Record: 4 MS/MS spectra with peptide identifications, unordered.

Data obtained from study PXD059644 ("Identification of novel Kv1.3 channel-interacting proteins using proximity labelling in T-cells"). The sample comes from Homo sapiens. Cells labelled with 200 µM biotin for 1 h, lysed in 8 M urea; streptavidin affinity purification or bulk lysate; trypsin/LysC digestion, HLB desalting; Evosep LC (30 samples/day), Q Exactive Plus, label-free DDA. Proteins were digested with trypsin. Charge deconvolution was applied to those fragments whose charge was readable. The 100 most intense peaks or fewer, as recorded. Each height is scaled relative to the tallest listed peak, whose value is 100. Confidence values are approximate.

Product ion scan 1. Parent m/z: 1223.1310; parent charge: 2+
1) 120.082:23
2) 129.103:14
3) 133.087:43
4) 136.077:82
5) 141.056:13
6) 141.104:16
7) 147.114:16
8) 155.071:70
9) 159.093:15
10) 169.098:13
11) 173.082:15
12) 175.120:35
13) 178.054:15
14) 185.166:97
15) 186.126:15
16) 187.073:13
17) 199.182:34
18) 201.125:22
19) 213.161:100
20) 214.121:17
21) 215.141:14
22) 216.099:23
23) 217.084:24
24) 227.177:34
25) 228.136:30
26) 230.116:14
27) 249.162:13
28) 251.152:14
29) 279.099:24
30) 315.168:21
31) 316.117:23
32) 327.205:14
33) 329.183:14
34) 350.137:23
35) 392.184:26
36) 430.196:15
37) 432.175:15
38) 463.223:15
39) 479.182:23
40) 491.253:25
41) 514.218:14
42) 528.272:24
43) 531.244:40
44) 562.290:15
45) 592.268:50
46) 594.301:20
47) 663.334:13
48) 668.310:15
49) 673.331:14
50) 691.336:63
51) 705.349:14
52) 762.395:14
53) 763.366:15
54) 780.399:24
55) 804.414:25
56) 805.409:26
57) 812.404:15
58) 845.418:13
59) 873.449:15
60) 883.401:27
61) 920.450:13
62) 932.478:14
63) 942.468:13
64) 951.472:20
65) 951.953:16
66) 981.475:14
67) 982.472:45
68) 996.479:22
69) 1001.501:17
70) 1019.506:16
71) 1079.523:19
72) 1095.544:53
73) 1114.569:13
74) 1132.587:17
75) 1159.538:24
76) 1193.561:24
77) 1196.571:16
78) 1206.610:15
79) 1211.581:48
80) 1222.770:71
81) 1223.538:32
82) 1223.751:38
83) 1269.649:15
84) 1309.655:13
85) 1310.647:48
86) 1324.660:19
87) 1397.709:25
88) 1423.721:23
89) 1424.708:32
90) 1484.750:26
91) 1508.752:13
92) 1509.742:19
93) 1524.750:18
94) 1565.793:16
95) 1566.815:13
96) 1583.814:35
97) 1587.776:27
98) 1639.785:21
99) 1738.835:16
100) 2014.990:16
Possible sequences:
1. VLYDAEISQIHQSVTDTNVILS (99%)
Mods: none
Mass error: +1.6 ppm
Share of listed intensity explained: 35%
Bond coverage: 12 of 21
Protein: Keratin, type II cytoskeletal 2 epidermal (KRT2, P35908)
Peptide ends: one end was not made by the enzyme
Explained peaks: imm. Y = 136.08, a2 = 185.17, y2-H2O = 201.13, b2 = 213.16, internal QSV = 315.17, internal DAE = 316.12, internal NVI = 327.21, internal ISQ = 329.18, internal YDA = 350.14, internal LYD = 392.18, internal DTNV = 430.20, internal TDTN = 432.18, internal LYDA = 463.22, internal YDAE = 479.18, b4 = 491.25, b5 = 562.29, a6 = 663.33, b6-H2O = 673.33, b6 = 691.34, b7 = 804.41, y8-NH3 = 845.42, b8-H2O = 873.45, b17-NH3^2 = 942.47, b9-H2O = 1001.50, b9 = 1019.51, b10-H2O = 1114.57, b10 = 1132.59, b11 = 1269.65, b12 = 1397.71, b13 = 1484.75, b14-H2O = 1565.79, b14 = 1583.81, b18 = 2014.99

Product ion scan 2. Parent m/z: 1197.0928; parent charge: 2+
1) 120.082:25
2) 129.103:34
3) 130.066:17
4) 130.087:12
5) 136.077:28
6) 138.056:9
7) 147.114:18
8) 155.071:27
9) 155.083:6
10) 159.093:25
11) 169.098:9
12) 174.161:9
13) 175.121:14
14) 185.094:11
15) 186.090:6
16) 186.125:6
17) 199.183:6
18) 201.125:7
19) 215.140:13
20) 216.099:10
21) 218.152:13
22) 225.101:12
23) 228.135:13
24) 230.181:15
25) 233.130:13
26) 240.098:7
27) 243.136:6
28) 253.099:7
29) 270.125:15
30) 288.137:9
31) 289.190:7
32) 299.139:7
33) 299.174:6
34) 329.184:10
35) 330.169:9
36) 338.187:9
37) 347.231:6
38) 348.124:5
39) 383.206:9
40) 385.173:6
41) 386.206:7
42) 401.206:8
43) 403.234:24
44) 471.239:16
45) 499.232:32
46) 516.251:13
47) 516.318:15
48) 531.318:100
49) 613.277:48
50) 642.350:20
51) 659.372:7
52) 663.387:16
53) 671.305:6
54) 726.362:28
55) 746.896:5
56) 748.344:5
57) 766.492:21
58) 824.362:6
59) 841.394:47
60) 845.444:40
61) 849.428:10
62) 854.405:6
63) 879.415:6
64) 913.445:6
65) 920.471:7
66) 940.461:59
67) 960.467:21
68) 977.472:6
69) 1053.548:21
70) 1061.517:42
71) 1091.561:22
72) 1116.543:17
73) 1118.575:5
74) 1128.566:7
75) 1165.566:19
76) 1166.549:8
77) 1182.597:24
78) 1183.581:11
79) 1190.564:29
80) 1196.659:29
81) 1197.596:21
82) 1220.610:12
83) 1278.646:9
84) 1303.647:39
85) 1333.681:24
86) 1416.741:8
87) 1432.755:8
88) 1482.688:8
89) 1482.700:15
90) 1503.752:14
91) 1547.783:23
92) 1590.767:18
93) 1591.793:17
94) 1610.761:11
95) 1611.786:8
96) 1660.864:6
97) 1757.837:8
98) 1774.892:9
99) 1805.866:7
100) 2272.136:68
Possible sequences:
1. WTLDASQSSLLETDGEQPSSLK selected as M+1 (90%)
Mods: none
Share of listed intensity explained: 30%
Bond coverage: 14 of 21
Protein: PH and SEC7 domain-containing protein 4 (PSD4, Q8NDX1)
Explained peaks: y1-H2O = 129.10, y1-NH3 = 130.09, y1 = 147.11, imm. W = 159.09, b2-H2O = 270.13, b2 = 288.14, internal TLD = 330.17, y3 = 347.23, b3-H2O = 383.21, internal TLDA = 401.21, b4 = 516.25, y5 = 531.32, y6-NH3 = 642.35, y6 = 659.37, y8 = 845.44, y9 = 960.47, y10 = 1061.52, y11 = 1190.56, y12 = 1303.65, y13 = 1416.74, y14 = 1503.75, y17 = 1805.87

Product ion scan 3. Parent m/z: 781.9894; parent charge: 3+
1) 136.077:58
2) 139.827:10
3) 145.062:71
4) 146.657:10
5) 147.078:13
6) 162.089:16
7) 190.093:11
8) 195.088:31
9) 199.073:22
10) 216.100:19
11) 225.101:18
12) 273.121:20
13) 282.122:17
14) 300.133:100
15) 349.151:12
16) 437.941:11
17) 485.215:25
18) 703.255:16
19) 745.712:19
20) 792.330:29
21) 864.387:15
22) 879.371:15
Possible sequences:
1. SGQSSYGQHSSGSSQSSGYGQHGS (90%)
Mods: none
Mass error: +3.4 ppm
Share of listed intensity explained: 75%
Bond coverage: 6 of 23
Protein: Filaggrin-2 (FLG2, Q5D862)
Peptide ends: one end was not made by the enzyme
Explained peaks: imm. Y = 136.08, b2 = 145.06, internal HG = 195.09, internal QS = 216.10, internal HS = 225.10, b3 = 273.12, y3-H2O = 282.12, y3 = 300.13, internal YGQ = 349.15, y5 = 485.22, y8 = 792.33, y9 = 879.37

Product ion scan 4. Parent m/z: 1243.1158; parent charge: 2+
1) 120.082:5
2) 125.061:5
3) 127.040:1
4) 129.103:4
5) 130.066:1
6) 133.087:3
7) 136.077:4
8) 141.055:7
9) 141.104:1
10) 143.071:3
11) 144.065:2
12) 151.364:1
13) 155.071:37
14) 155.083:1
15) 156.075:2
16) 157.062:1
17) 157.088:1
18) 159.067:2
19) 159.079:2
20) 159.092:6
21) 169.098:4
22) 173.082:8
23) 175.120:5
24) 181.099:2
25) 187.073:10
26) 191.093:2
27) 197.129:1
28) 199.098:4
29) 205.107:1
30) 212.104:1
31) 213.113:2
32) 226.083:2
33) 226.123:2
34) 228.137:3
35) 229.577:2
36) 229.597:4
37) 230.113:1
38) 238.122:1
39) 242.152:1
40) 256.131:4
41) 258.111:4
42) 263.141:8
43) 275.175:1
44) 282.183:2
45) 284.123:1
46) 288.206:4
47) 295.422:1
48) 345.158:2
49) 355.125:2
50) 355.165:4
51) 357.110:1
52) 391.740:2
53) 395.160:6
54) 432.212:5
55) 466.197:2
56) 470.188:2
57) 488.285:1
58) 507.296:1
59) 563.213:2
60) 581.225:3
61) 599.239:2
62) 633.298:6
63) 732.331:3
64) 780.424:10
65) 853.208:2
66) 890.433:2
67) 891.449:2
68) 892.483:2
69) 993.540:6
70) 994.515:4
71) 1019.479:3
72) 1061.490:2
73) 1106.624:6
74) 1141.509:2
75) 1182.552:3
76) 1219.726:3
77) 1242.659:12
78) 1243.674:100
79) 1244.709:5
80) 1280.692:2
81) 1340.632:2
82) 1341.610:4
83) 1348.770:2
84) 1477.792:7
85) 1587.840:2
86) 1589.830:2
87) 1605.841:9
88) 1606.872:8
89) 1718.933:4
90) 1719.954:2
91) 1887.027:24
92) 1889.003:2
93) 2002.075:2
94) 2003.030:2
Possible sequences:
1. EPGEADPAIQEELITQYLAELR (90%)
Mods: none
Mass error: -8.6 ppm
Share of listed intensity explained: 25%
Bond coverage: 14 of 21
Protein: Tubulin-specific chaperone D (TBCD, Q9BTW9)
Explained peaks: imm. Y = 136.08, y1 = 175.12, a3 = 256.13, internal GEA = 258.11, internal PAI = 282.18, b3 = 284.12, y2 = 288.21, internal PGEA = 355.17, b4-H2O = 395.16, b5-H2O = 466.20, internal PGEAD = 470.19, y4 = 488.29, b6-H2O = 581.23, b6 = 599.24, y7 = 892.48, y8 = 993.54, y9 = 1106.62, y10 = 1219.73, y11 = 1348.77, y12 = 1477.79, y13-H2O = 1587.84, y13 = 1605.84, y14 = 1718.93, y16 = 1887.03, y17 = 2002.08